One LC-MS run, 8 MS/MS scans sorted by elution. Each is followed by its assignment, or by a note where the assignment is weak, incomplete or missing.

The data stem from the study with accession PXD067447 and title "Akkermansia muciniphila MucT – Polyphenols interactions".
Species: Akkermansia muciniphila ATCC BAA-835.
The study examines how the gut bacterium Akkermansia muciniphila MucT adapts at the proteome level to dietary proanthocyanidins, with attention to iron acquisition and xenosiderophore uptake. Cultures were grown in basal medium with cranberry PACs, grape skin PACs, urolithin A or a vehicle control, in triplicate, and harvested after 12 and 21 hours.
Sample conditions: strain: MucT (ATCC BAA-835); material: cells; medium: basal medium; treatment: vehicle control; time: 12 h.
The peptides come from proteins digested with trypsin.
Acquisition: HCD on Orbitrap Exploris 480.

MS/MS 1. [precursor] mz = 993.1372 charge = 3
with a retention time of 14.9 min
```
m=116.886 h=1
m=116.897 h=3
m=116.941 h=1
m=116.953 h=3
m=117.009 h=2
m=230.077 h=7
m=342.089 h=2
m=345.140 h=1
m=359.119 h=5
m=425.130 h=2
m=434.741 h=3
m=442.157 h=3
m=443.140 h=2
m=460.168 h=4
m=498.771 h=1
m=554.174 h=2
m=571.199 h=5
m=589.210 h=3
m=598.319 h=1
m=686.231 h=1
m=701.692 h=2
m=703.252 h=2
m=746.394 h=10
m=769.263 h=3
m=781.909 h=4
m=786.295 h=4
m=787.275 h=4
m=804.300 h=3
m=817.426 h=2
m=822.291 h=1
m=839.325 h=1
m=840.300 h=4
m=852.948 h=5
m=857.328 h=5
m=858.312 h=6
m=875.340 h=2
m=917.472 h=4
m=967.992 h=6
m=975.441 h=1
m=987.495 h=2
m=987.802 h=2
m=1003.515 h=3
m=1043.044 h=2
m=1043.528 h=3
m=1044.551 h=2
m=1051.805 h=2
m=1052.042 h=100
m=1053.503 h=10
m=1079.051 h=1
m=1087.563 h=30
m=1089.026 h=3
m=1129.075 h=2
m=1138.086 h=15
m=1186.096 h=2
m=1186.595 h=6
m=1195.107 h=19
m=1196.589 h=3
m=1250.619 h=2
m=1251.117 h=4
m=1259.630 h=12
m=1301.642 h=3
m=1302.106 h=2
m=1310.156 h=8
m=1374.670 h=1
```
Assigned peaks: b2 (230.08) | b3-NH3 (342.09) | int(NET) (345.14) | b3 (359.12) | y9^2 (434.74) | b4-H2O (442.16) | b4-NH3 (443.14) | b4 (460.17) | y10^2 (498.77) | b5-H2O (571.20) | b5 (589.21) | y12^2 (598.32) | b6-NH3 (686.23) | b6 (703.25) | y15^2 (746.39) | y16^2 (781.91) | b7-H2O (786.30) | b7-NH3 (787.28) | b7 (804.30) | y17^2 (817.43) | y18^2 (852.95) | b8-H2O (857.33) | b8-NH3 (858.31) | b8 (875.34) | y19^2 (917.47) | y20^2 (967.99) | y21^2 (1003.52) | y22-H2O^2 (1043.04) | y22-NH3^2 (1043.53) | y22^2 (1052.04) | y23-NH3^2 (1079.05) | y23^2 (1087.56) | y24-H2O^2 (1129.08) | y24^2 (1138.09) | y25-H2O^2 (1186.10) | y25-NH3^2 (1186.60) | y25^2 (1195.11) | y26-H2O^2 (1250.62) | y26-NH3^2 (1251.12) | y26^2 (1259.63) | y27-NH3^2 (1301.64) | y27^2 (1310.16) | y28^2 (1374.67)
What it could be:
- N[Deamidated]NETENTAPATEAAAPAQAQQPATGGRGPR 0.60
- NN[Deamidated]ETENTAPATEAAAPAQAQQPATGGRGPR 0.40
Species: Akkermansia muciniphila
Neutral mass: 2976.390 Da

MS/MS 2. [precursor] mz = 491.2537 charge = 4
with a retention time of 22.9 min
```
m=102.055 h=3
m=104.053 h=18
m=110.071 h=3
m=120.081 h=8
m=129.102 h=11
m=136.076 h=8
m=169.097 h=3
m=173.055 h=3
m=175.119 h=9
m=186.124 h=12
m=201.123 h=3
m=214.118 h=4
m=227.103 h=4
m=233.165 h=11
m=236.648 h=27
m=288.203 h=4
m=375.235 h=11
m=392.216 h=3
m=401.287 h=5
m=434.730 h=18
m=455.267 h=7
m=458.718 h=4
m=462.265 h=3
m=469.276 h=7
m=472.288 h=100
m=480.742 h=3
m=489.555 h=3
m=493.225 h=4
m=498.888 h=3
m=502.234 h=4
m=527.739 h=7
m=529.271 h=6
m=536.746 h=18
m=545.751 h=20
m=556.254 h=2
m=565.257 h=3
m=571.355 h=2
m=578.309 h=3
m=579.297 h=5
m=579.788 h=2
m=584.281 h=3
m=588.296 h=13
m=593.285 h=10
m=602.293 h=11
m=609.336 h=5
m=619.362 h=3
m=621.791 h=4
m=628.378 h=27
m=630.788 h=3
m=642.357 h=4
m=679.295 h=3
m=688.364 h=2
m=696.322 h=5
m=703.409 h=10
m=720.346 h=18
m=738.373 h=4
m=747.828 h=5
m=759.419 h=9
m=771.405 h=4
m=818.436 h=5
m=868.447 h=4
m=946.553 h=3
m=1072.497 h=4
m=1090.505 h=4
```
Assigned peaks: Imm-E (102.06) | Imm-M (104.05) | y1 (175.12) | int(SI) (201.12) | y4^2 (236.65) | y2 (288.20) | y3 (375.24) | b7^2 (458.72) | y4 (472.29) | b8-H2O^2 (493.23) | b8^2 (502.23) | b9-H2O^2 (536.75) | b9^2 (545.75) | y5 (571.36) | b10-H2O^2 (593.29) | b10^2 (602.29) | y6 (628.38) | b12^2 (696.32) | y7 (759.42)
What it could be:
- RKQC[Propionamide]EEASSIMGVPSLR 0.65
Neutral mass: 1960.986 Da

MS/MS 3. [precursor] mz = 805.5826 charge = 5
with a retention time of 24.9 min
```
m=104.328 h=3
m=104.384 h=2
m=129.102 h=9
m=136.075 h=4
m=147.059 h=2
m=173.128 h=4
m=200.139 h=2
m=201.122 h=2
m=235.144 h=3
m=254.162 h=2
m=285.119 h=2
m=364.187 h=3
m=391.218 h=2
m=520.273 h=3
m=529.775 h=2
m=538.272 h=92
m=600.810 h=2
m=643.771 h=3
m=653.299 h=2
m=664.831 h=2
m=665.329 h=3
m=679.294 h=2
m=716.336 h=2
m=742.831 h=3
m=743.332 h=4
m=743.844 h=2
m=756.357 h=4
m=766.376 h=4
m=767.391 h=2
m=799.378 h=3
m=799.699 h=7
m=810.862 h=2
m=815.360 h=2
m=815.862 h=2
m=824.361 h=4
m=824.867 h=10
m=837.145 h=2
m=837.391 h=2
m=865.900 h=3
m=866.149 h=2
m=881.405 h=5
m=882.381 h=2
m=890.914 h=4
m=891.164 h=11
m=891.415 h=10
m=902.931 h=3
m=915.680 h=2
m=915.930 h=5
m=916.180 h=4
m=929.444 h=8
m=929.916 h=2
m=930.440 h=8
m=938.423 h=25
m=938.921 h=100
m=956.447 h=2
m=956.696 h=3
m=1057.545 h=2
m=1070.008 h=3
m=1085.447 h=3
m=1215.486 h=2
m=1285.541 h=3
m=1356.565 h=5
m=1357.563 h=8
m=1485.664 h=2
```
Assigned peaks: Imm-Y (136.08) | a2 (173.13) | b2 (201.12) | y2-H2O (254.16) | b3 (364.19) | y7 (716.34) | b7 (766.38) | b8 (881.41) | y24^3 (929.44)
What it could be:
- SLYVTDSDNGQGLEKRDVYYHETDGTLHLGSENGPR at M+1 0.45
- SLYVTDSDN[Deamidated]GQGLEKRDVYYHETDGTLHLGSENGPR 0.10
Neutral mass: 4022.877 Da (M+1 peak)

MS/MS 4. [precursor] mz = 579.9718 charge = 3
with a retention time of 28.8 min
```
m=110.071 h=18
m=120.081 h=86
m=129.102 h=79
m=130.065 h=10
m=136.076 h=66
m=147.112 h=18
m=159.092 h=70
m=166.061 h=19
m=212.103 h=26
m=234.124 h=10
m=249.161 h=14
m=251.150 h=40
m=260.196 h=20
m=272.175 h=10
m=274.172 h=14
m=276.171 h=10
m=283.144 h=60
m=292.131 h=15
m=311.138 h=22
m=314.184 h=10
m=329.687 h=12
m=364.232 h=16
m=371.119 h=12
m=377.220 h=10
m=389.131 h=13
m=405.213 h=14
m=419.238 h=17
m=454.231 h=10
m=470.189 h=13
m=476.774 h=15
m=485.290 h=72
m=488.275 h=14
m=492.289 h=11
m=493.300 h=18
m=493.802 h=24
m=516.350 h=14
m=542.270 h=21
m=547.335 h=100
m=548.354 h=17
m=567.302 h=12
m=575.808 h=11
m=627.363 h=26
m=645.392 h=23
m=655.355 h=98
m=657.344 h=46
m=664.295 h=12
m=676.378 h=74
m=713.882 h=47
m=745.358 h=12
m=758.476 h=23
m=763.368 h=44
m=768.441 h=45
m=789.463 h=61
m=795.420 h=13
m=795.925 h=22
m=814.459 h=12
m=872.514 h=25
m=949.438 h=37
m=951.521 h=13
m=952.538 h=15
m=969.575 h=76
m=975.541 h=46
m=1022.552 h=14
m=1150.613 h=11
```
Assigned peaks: Imm-H (110.07) | Imm-F (120.08) | y1-H2O (129.10) | Imm-Y (136.08) | y1 (147.11) | Imm-W (159.09) | y2 (260.20) | a2 (283.14) | b2 (311.14) | int(IYQ) (405.21) | y9-NH3^2 (567.30) | y9^2 (575.81) | y10^2 (657.34) | y11^2 (713.88) | y12^2 (795.42) | y12^2 iso1 (795.93) | y6 (814.46) | y7 (951.52) | y8 (1022.55) | y9 (1150.61)
What it could be:
- FYIYQAHWRPDLK at M+1 0.99
Molecular formula: C85H117N21O19
Matched intensity: 35%
Species: Akkermansia muciniphila
Neutral mass: 1736.894 Da (M+1 peak)
Order taken from the database: W8-D11

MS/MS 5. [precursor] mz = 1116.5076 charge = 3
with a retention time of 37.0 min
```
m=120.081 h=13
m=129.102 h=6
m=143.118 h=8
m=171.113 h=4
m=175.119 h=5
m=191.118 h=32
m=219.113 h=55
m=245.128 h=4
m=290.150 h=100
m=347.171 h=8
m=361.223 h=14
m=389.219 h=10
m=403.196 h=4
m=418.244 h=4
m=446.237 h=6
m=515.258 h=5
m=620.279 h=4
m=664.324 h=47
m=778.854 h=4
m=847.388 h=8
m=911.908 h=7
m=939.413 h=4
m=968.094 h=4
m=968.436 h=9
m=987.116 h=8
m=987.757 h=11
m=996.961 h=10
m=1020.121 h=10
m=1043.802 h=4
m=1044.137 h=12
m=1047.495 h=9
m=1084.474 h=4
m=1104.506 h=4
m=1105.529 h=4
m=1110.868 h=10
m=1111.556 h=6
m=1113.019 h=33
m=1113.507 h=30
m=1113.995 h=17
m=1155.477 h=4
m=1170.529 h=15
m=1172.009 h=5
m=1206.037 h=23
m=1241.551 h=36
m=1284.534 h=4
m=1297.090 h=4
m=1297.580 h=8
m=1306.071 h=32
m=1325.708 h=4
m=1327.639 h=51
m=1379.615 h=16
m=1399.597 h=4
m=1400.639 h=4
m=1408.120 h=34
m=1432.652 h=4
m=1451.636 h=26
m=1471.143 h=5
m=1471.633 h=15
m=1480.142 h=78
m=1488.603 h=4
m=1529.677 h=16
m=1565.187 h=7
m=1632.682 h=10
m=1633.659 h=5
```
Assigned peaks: Imm-F (120.08) | int(AV-CO) (143.12) | int(AV) (171.11) | y1 (175.12) | a2 (191.12) | b2 (219.11) | int(PF) (245.13) | b3 (290.15) | a4 (361.22) | b4 (389.22) | a5 (418.24) | b5 (446.24) | b6-H2O (515.26) | y10^2 (664.32) | y12^2 (778.85) | y13^2 (847.39) | y14^2 (911.91) | y15^2 (968.44) | y16^2 (996.96) | y27^3 (1020.12) | y28^3 (1043.80) | y28^3 iso1 (1044.14) | y17^2 (1047.50) | y18-NH3^2 (1104.51) | y18^2 (1113.02) | y19^2 (1170.53) | y20^2 (1206.04) | y21^2 (1241.55) | y22-H2O^2 (1297.09) | y22-NH3^2 (1297.58) | y22^2 (1306.07) | y10 (1327.64) | y23^2 (1379.62) | y24-NH3^2 (1399.60) | y24^2 (1408.12) | y25^2 (1451.64) | y26-H2O^2 (1471.14) | y26-NH3^2 (1471.63) | y26^2 (1480.14) | y27^2 (1529.68) | y28^2 (1565.19)
What it could be:
- AFAVGSGFEAADMTGLEHNDPFYMQGC[Propionamide]RVR 0.65
Neutral mass: 3346.501 Da

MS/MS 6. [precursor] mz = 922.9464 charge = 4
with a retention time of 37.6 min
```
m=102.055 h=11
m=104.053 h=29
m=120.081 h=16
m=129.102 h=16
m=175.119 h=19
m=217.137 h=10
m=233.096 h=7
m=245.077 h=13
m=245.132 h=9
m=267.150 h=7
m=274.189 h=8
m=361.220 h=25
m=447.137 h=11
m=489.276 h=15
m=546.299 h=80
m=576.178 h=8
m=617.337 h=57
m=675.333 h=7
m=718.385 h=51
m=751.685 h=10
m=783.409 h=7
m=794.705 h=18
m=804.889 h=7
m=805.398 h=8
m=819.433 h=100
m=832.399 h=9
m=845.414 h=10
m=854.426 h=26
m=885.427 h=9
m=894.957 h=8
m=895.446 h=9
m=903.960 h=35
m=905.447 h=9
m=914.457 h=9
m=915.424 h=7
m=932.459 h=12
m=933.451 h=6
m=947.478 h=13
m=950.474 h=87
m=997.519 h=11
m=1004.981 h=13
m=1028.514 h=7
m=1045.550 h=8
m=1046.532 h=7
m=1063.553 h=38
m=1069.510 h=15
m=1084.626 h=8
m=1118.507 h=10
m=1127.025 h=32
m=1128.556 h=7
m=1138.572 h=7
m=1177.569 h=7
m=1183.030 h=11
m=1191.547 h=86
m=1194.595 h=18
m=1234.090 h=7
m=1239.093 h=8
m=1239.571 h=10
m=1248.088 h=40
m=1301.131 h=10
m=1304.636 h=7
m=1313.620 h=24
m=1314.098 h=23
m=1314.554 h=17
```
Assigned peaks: Imm-E (102.06) | Imm-M (104.05) | y1 (175.12) | int(LM-CO) (217.14) | b2 (233.10) | int(DE) (245.08) | int(LM) (245.13) | y2 (274.19) | y3 (361.22) | int(SDED) (447.14) | y4 (489.28) | y5 (546.30) | y6 (617.34) | b12^2 (675.33) | y7 (718.39) | b21^3 (751.69) | b22^3 (794.71) | b15^2 (804.89) | b15^2 iso1 (805.40) | y8 (819.43) | b23^3 (832.40) | b16-H2O^2 (845.41) | b16^2 (854.43) | b17-H2O^2 (894.96) | b17-NH3^2 (895.45) | b17^2 (903.96) | y9-H2O (932.46) | y9-NH3 (933.45) | b18^2 (947.48) | y9 (950.47) | b19^2 (1004.98) | y10-H2O (1045.55) | y10-NH3 (1046.53) | y10 (1063.55) | b20^2 (1069.51) | b21-NH3^2 (1118.51) | b21^2 (1127.03) | y11-NH3 (1177.57) | b22-NH3^2 (1183.03) | b22^2 (1191.55) | y11 (1194.60) | b23-H2O^2 (1239.09) | b23-NH3^2 (1239.57) | b23^2 (1248.09) | b24^2 (1313.62)
What it could be:
- TMNC[Propionamide]TDKTGKVVSATVVSDEDELMLMTTAGQSVR 0.65
Neutral mass: 3687.756 Da

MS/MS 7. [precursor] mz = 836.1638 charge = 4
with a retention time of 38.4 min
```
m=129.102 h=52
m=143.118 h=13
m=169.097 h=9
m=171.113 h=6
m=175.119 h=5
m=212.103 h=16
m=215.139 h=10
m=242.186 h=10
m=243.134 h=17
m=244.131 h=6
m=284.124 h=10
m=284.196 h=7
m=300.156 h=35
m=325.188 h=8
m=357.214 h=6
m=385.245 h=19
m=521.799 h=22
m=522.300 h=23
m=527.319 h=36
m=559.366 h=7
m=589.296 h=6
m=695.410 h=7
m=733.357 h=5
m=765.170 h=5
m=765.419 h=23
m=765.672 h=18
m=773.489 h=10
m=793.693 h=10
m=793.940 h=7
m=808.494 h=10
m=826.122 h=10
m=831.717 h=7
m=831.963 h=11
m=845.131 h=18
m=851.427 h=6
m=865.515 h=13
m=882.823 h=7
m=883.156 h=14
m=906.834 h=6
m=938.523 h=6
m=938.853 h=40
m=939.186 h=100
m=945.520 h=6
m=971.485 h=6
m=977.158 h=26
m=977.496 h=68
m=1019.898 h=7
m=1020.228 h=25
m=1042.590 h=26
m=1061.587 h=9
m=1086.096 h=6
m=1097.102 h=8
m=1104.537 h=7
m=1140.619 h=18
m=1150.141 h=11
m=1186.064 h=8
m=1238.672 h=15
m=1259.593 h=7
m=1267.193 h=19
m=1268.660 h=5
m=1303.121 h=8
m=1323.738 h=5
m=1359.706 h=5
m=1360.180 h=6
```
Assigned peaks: y1-H2O (129.10) | a2 (215.14) | b2 (243.13) | b3 (300.16) | y6 (589.30) | y8 (851.43) | y20^2 (1104.54) | y21^2 (1186.06) | y22^2 (1259.59) | y23^2 (1303.12)
What it could be:
- LEGIPNLSFYC[Propionamide]TGGHFDREALVYVGQDAAK 0.30
Neutral mass: 3340.626 Da

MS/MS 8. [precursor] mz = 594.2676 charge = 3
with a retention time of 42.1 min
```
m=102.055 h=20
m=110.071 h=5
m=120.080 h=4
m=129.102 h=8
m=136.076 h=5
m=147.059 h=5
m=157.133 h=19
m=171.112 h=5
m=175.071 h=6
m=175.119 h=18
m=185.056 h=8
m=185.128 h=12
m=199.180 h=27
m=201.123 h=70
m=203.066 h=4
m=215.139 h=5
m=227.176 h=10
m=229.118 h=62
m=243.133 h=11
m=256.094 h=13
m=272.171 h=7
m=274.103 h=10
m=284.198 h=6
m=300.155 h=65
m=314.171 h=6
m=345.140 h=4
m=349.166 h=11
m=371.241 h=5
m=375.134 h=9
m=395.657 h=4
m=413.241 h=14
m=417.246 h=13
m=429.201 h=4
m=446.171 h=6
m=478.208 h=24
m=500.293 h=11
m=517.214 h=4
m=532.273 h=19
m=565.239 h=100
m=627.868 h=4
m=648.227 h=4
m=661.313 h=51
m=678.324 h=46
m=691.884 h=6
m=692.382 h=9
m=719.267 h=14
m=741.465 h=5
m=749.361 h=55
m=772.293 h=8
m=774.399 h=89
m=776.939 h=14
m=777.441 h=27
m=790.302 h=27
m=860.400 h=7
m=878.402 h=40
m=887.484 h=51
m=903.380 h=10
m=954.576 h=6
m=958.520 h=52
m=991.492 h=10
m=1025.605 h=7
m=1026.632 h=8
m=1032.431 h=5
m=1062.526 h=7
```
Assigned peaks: Imm-E (102.06) | a2 (175.07) | y1 (175.12) | b2-H2O (185.06) | b2 (203.07) | b3-H2O (256.09) | b3 (274.10) | int(ALE) (314.17) | b4 (345.14) | y3 (349.17) | int(AC[Propionamide]E) (375.13) | int(AAC[Propionamide]E) (446.17) | y4 (478.21) | y5 (565.24) | b6 (648.23) | y6 (678.32) | b7 (719.27) | y7 (749.36) | b8-H2O (772.29) | b8 (790.30) | y8-H2O (860.40) | y8 (878.40) | b9 (903.38) | y9 (991.49) | b10 (1032.43) | y10 (1062.53)
What it could be:
- DSAAC[Propionamide]EAALEALSECAR 0.75
Neutral mass: 1779.781 Da